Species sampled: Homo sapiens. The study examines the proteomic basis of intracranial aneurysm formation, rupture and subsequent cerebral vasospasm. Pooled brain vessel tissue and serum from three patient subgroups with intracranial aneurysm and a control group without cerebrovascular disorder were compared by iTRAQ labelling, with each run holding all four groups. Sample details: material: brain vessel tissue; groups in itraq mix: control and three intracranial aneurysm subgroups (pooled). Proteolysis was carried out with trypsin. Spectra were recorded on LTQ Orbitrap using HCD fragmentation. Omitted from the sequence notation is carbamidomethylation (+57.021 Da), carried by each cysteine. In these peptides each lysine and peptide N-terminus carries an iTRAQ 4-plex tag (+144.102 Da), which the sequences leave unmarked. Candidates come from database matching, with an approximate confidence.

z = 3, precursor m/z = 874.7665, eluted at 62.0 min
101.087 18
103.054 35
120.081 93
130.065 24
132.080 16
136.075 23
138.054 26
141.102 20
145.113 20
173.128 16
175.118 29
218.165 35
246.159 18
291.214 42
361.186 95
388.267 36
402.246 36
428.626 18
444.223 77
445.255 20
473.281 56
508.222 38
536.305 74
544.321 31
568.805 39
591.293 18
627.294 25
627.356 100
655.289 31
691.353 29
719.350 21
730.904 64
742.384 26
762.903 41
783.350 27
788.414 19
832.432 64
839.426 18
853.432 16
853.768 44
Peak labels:
175.118	y1 +R
402.246	y3 +VQ
473.281	y4 +A
544.321	y5 +A
691.353	y6 +M[Oxidation]
762.903	y12++
246.159	b1 +T
361.186	b2 +D
508.222	b3 +M[Oxidation]
655.289	b4 +F
783.350	b5 +Q
627.356	y6-CH4SO
742.384	y7-CH4SO
730.904	y12-CH4SO++
444.223	b3-CH4SO
591.293	b4-CH4SO
719.350	b5-CH4SO
218.165	a1
627.294	a4
853.432	prec-CH4SO+++
445.255	internal GKD
120.081	imm. F
853.768	prec-CH4SO+++ 13C
Best hit: TDM[Oxidation]FQTVDLFEGKDM[Oxidation]AAVQR
Probability: 0.99
Modifications: oxidation on M3 and oxidation on M15 | Mass error: +2.6 ppm | Share of listed intensity explained: 66% | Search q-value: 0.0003 | Order not fixed by the main ion series: T6-D8, L9-D14, V18-Q19